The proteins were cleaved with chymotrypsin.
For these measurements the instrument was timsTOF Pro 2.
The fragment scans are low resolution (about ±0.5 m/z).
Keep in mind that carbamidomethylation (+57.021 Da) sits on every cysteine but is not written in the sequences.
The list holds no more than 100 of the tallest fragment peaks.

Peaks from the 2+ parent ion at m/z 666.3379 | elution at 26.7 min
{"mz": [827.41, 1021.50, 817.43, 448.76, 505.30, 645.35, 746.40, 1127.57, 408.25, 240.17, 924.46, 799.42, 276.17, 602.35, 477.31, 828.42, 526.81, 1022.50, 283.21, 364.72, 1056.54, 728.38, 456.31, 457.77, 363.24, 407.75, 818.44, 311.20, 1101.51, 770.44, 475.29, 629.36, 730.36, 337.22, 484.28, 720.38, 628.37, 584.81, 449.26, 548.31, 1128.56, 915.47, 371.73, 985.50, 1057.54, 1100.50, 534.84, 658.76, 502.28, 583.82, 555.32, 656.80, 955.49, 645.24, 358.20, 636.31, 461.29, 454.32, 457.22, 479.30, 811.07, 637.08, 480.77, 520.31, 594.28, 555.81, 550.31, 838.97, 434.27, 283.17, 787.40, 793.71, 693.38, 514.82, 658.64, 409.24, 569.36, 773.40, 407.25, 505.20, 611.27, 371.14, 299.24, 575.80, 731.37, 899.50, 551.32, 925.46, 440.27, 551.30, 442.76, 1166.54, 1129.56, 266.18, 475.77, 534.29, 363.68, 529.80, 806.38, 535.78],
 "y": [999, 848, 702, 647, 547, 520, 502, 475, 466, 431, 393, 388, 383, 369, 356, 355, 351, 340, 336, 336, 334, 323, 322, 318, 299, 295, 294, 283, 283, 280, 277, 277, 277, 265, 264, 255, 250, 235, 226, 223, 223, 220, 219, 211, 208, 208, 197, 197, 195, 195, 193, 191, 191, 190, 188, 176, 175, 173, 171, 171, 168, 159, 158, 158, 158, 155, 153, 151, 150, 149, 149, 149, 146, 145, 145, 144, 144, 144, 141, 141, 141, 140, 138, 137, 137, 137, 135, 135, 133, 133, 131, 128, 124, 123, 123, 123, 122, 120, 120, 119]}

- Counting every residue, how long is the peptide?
  15 residues long.

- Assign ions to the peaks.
  240.17 [b3+], 276.17 [y2+], 283.21 [a4+], 311.20 [b4+], 408.25 [b5+], 409.24 [b5+ isotope], 477.31 [a6+], 505.20 [y5+ or b6+], 602.35 [b7+], 730.36 [y8+], 731.37 [y8+ isotope], 770.44 [b9+], 827.41 [y9+], 828.42 [y9+ isotope], 924.46 [y10+], 925.46 [y10+ isotope], 955.49 [b12+], 1021.50 [y11+], 1022.50 [y11+ isotope], 1056.54 [b13+], 1057.54 [b13+ isotope], 1127.57 [b14+], 1128.56 [b14+ isotope]

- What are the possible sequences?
  AAPAPPPPAGGATAW
Estimated confidence: 99%

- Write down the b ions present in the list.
  b3, b4, b5, b7, b9, b12, b13 and b14.

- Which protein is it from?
  Clathrin coat assembly protein AP180 (SNAP91, O60641), residues 365 to 379.

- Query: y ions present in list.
  y2, y8, y9, y10 and y11.

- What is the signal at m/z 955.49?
  The annotation at m/z 955.49 is b12+, which stands for the first 12 residues (AAPAPPPPAGGA), charge 1+.